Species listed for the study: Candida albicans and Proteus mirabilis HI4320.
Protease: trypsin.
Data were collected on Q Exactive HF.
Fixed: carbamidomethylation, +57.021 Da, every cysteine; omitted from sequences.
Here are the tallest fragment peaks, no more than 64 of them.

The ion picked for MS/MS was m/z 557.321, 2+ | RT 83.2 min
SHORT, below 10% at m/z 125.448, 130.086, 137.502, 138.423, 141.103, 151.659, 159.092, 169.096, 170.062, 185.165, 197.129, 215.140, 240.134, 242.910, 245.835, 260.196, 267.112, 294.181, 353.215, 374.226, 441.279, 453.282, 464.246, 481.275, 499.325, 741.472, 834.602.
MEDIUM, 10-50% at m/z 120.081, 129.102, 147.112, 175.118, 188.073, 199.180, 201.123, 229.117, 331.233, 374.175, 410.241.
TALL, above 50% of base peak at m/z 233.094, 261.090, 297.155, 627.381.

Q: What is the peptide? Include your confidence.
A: MEIIPAQLAK, confident

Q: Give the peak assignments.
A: y1-H2O (129.102), y1-NH3 (130.086), internal-PA-CO (141.103), y1 (147.112), internal-PA (169.096), y2-NH3 (201.123), a2 (233.094), b2 (261.090), internal-PAQ (297.155), y3 (331.233), b3 (374.175), internal-IPAQ (410.241), y4-H2O (441.279), internal-PAQLA (481.275), y6 (627.381)

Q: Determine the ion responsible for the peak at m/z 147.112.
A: m/z 147.112 corresponds to y1, i.e. the last residue (K), charge 1+.

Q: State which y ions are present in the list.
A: y1, y3 and y6.